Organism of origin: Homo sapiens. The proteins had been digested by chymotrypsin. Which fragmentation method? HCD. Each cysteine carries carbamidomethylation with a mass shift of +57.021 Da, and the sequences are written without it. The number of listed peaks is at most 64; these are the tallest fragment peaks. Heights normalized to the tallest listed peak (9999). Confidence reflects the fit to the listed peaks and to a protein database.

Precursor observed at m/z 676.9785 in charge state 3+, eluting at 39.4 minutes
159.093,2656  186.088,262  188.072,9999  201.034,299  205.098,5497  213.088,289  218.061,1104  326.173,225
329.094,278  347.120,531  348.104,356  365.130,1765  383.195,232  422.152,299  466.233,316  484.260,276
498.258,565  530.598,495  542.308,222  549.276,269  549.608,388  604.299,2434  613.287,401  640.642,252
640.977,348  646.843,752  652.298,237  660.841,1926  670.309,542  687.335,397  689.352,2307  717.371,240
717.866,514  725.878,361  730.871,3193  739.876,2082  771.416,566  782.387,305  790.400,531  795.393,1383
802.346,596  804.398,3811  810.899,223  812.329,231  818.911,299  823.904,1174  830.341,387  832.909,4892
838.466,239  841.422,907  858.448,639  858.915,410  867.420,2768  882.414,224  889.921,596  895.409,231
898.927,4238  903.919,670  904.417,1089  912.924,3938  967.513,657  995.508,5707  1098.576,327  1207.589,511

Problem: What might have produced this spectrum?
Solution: LRGSQTQSHPDLGTEGCW - confident

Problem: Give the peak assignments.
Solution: 159.093 is imm(W) | 205.098 is y1 | 213.088 is int(PD) | 218.061 is int(GC) | 326.173 is int(PDL) | 347.120 is y2-H2O | 365.130 is y2 | 383.195 is int(PDLG) | 422.152 is y3 | 498.258 is b9++ | 542.308 is b5 | 604.299 is b11++ | 613.287 is int(PDLGTE) | 660.841 is b12++ | 689.352 is b13++ | 730.871 is b14-H2O++ | 739.876 is b14++ | 771.416 is b7 | 795.393 is b15-H2O++ | 804.398 is b15++ | 823.904 is b16-H2O++ | 832.909 is b16++ | 841.422 is b8-NH3 | 858.448 is b8 | 903.919 is b17-H2O++ | 904.417 is b17-NH3++ | 912.924 is b17++ | 967.513 is a9 | 995.508 is b9 | 1207.589 is b11

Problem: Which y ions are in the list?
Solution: y1, y2 and y3.